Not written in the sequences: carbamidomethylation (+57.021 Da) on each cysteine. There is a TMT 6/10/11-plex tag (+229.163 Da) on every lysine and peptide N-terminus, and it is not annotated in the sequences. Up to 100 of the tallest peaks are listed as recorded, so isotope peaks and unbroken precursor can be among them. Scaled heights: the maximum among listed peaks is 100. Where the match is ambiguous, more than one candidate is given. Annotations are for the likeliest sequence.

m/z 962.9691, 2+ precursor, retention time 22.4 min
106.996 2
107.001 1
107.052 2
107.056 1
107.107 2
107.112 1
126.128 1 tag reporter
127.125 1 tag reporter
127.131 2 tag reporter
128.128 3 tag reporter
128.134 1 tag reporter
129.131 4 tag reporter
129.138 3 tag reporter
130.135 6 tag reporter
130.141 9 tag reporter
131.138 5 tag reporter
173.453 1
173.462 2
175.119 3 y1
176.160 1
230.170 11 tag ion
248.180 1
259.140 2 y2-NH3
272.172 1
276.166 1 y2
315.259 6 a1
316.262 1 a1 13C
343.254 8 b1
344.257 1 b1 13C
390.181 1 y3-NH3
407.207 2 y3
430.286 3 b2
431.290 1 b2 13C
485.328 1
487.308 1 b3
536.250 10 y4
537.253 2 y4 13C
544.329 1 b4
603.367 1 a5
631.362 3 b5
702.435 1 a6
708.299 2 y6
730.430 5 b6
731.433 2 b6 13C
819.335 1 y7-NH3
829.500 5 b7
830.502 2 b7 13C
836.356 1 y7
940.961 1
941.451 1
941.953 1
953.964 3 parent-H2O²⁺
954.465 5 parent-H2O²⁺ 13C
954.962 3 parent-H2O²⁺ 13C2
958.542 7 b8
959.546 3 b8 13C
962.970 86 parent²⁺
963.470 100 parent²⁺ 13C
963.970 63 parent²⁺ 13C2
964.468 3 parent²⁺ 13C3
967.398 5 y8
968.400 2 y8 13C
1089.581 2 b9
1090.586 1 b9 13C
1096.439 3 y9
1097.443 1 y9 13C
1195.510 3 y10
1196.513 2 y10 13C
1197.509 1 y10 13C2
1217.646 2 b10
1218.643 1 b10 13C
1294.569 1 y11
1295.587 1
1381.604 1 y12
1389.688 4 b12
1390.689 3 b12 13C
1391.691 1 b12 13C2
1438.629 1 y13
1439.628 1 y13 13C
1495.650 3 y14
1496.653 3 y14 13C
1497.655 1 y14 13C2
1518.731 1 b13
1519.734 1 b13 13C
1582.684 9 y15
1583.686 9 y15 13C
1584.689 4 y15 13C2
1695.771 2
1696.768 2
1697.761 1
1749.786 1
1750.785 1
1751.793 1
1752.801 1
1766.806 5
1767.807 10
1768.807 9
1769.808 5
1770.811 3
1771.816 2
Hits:
* ISGGSVVEMQGDEMTR | almost certain, 99%
PTMs: only the fixed ones | Formula: C75[13C]4H134N21[15N]O29S2 | Precursor mass error: +0.2 ppm | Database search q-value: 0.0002 | Neutral mass: 1923.924 Da | Order taken from the database: G11-D12

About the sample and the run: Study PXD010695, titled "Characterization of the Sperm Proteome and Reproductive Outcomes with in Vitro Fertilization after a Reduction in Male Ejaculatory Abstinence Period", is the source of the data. In terms of species, the sample is from Homo sapiens. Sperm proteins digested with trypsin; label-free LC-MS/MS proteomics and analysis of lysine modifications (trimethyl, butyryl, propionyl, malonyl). Experimental condition: material: sperm from semen; clinical group: normal. enzyme=trypsin. The fragmentation method was HCD, and the measurements were made on Orbitrap Fusion.